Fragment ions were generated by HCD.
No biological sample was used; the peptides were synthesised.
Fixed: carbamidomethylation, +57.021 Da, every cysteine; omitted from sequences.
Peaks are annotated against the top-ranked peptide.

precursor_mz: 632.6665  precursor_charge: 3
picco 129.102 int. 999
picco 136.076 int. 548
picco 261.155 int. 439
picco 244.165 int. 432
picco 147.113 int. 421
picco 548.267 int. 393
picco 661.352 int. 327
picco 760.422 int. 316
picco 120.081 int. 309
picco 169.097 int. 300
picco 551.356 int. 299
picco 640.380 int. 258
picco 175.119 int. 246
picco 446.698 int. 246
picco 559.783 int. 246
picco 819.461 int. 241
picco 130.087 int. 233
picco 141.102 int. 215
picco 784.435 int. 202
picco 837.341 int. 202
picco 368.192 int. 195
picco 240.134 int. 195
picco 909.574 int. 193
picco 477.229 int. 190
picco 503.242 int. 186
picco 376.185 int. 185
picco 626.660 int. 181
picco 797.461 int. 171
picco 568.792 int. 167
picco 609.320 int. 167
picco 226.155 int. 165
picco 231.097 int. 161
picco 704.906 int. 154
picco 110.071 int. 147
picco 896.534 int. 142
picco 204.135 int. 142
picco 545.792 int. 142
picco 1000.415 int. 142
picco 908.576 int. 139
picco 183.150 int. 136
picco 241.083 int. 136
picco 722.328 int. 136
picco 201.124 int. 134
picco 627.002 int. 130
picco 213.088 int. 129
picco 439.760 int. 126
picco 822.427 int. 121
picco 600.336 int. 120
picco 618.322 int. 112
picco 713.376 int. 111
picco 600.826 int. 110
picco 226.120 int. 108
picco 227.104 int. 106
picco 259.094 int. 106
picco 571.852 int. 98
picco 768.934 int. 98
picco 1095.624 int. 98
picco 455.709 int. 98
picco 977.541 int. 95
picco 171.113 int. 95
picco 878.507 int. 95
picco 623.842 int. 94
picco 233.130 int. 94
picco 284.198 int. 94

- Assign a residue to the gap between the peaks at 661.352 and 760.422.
  It works out to 99.070, which fits valine (V) (residue mass 99.068).

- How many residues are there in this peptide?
  17 residues long.

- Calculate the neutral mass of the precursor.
  1894.978 Da. Working: subtract the proton mass 1.00728 from the m/z, then multiply by 3.

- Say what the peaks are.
  147.113 -> y1 +K, 204.135 -> y2 +G, 261.155 -> y3 +G, 376.185 -> y4 +D, 477.229 -> y5 +T, 548.267 -> y6 +A, 661.352 -> y7 +I, 760.422 -> y8 +V, 571.852 -> y11++ +RLL, 640.380 -> y12++ +H, 704.906 -> y13++ +E, 768.934 -> y14++ +Q, 819.461 -> y15++ +T, 259.094 -> b2 +EE, 455.709 -> b7++, 568.792 -> b9++ +LL, 618.322 -> b10++ +V, 129.102 -> y1-H2O, 130.087 -> y1-NH3, 241.083 -> b2-H2O, 446.698 -> b7-H2O++, 503.242 -> b8-H2O++, 559.783 -> b9-H2O++, 609.320 -> b10-H2O++, 231.097 -> a2, 626.660 -> p-H2O+++, 627.002 -> p-NH3+++, 284.198 -> int VIA, 110.071 -> H immonium

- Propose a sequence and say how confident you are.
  {"EETQEHRLLVIATDGGK": "99%"}